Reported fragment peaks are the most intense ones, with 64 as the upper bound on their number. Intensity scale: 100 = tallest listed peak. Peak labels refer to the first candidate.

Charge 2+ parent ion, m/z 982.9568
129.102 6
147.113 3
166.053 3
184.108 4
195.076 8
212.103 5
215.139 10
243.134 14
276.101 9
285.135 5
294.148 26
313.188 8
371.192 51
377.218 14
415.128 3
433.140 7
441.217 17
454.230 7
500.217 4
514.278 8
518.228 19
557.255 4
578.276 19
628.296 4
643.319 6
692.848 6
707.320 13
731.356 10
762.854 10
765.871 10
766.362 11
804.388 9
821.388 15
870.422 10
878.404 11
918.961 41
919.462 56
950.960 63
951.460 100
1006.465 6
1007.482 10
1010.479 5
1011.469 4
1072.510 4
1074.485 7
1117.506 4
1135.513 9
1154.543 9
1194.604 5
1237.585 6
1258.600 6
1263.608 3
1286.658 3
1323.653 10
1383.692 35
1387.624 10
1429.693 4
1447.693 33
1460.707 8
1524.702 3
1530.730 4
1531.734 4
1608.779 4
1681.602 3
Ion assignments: 951.460 is precursor-CH4SO++ 13C | 950.960 is precursor-CH4SO++ | 371.192 is b3 | 1383.692 is y12-CH4SO | 1447.693 is y12 | 294.148 is y2 | 518.228 is b4 | 578.276 is y4 | 441.217 is y3 | 243.134 is b2 | 377.218 is y3-CH4SO | 707.320 is y5 | 1323.653 is b12-CH4SO | 215.139 is a2 | 762.854 is b13++ | 1135.513 is y9 | 514.278 is y4-CH4SO | 1460.707 is b13-CH4SO | 313.188 is int(PSK) | 1074.485 is b9 | 454.230 is b4-CH4SO | 1006.465 is y8 | 643.319 is y5-CH4SO | 129.102 is y1-H2O | 1258.600 is b11 | 1194.604 is b11-CH4SO | 1010.479 is b9-CH4SO | 1531.734 is y13-CH4SO 13C | 1117.506 is y9-H2O | 628.296 is int(PSKEDA) | 1530.730 is y13-CH4SO | 557.255 is int(PSKED) | 1429.693 is y12-H2O | 500.217 is b4-H2O | 1263.608 is y10 | 147.113 is y1 | 1524.702 is b13
Candidate: LEQM(+15.99)PSKEDAIEHFM(+15.99)K
Assignment confidence: very high
PTMs: oxidation on M4 and oxidation on M15
Chemical formula: C84H133N21O29S2
Organism: Homo sapiens
Precursor neutral mass: 1963.899 Da
Residues the ladder does not order: L1-E2, P5-S6, A10-I11

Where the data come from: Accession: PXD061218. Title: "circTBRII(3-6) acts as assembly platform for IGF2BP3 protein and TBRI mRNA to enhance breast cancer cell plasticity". Sample origin: Homo sapiens. Sample conditions: strain: MDA-MB-231; material: cell lysate; extract: RNA pull-down with biotinylated antisense probe, on-bead tryptic digest. The sample was digested using trypsin. Mass spectrometer Orbitrap Exploris 480, fragmentation HCD.